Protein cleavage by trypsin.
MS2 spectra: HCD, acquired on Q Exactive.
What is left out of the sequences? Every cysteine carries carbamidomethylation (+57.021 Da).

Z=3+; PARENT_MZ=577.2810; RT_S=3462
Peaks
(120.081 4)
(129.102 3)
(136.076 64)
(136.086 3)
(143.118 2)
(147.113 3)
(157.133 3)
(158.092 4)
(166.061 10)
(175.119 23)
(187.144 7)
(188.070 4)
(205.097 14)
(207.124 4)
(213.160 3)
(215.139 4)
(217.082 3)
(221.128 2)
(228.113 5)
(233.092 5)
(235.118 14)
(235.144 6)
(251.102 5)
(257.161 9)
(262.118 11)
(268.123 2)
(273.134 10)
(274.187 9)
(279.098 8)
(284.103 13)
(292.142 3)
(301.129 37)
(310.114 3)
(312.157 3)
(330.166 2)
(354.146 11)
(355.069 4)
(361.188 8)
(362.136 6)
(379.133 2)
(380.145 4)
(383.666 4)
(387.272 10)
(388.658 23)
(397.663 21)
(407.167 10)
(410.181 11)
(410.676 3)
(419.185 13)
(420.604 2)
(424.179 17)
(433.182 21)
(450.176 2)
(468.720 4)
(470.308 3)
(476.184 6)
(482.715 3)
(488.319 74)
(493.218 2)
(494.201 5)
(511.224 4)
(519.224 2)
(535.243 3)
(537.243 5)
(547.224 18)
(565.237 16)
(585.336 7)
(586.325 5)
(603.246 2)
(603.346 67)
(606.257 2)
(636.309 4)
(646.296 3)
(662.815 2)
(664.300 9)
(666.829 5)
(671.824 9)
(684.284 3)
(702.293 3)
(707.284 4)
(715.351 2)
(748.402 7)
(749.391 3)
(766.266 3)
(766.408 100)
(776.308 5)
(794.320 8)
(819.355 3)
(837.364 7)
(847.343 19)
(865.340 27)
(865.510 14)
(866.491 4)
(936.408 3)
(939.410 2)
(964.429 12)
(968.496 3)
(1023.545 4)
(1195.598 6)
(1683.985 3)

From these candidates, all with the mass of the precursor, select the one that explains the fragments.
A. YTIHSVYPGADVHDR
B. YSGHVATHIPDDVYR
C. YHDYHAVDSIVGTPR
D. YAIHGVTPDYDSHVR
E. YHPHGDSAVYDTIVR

Answer: E
How many b and y ions does each candidate match? 1 for A, 2 for B, 3 for C, 2 for D and 20 for E.

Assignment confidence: very strong
Explained peaks: immonium Y (136.076), y(1)-17 (158.092), y(1) (175.119), internal TI-28 (187.144), internal HP-28 (207.124), internal IV (213.160), internal TI (215.139), internal DT (217.082), internal HP (235.118), internal YD-28 (251.102), y(2)-17 (257.161), b(4)^2 (268.123), a(2) (273.134), y(2) (274.187), internal YD (279.098), internal PHG (292.142), b(2) (301.129), internal HGD (310.114), internal DTI-18 (312.157), internal DTI (330.166), b(6)^2 (354.146), internal YDT-18 (362.136), internal YDT (380.145), y(3) (387.272), b(7)-18^2 (388.658), b(7)^2 (397.663), internal PHGD (407.167), b(8)-18^2 (424.179), b(8)^2 (433.182), y(4)-18 (470.308), b(9)^2 (482.715), y(4) (488.319), internal PHGDS (494.201), b(4) (535.243), internal PHGDSA (565.237), y(5)-18 (585.336), y(5)-17 (586.325), y(5) (603.346), y(12)^2 (666.829), b(6) (707.284), y(13)^2 (715.351), y(6)-18 (748.402), y(6) (766.408), b(7)-18 (776.308), b(7) (794.320), b(8)-18 (847.343), b(9) (964.429), y(9) (1023.545), y(11) (1195.598)